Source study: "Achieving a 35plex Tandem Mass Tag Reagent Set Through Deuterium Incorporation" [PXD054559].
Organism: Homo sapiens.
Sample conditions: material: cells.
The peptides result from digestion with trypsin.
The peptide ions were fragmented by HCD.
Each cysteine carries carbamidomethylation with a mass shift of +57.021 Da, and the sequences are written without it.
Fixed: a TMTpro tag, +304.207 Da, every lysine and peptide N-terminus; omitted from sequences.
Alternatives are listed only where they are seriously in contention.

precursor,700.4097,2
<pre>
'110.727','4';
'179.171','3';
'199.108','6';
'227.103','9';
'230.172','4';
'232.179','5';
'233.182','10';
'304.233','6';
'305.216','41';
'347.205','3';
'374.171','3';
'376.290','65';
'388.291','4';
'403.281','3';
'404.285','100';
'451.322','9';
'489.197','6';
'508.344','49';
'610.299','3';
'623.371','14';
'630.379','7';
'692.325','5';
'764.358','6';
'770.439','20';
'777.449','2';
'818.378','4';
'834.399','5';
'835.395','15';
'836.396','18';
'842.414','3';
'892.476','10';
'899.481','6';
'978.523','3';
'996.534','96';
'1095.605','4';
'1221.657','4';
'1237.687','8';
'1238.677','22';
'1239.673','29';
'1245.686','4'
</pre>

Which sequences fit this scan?
VPEFDGK
Match confidence: 99%

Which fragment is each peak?
451.322: y1, 508.344: y2, 623.371: y3, 770.439: y4, 899.481: y5, 996.534: y6, 404.285: b1, 630.379: b3, 777.449: b4, 892.476: b5, 978.523: y6-H2O, 376.290: a1, 199.108: int. PE-CO, 227.103: int. PE, 374.171: int. PEF, 489.197: int. PEFD, 305.216: cleaved tag

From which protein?
[Pyruvate dehydrogenase [acetyl-transferring]]-phosphatase 1, mitochondrial (PDP1, Q9P0J1), residues 98 to 104.

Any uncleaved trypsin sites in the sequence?
None present.

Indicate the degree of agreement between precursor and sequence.
Error +3.2 ppm vs. calculated m/z 700.4075.

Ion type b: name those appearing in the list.
b1, b3, b4 and b5.